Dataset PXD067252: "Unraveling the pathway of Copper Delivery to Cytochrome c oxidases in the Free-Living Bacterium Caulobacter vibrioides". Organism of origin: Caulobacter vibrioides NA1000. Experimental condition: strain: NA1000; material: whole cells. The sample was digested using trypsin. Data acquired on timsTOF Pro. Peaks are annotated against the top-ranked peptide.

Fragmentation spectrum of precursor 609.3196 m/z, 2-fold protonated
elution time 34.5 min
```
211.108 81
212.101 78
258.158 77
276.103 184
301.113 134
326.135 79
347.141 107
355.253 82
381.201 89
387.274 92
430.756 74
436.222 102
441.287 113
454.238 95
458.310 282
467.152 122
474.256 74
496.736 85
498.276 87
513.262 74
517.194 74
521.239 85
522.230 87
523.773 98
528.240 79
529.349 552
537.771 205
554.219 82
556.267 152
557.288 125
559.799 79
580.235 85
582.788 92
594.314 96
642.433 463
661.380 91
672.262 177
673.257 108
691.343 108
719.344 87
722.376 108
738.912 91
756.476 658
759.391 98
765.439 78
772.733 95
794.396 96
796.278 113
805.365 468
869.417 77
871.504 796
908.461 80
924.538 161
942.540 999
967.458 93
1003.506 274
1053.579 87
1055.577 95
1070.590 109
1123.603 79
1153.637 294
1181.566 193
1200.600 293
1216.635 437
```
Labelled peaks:
  276.103 b2
  347.141 b3
  387.274 y3
  441.287 y4-NH3
  458.310 y4
  529.349 y5
  642.433 y6
  672.262 b6-NH3
  756.476 y7
  871.504 y8
  924.538 y9-H2O
  942.540 y9
  1053.579 y10-NH3
  1070.590 y10
Proposed sequence: M(+15.99)QADNLAALVR, 99%
Molecular formula: C50H88N16O17S | Monoisotopic mass: 1216.6234 Da | Precursor error: +1.0 ppm | Matched intensity: 44% | Cleavages seen: 8 of 10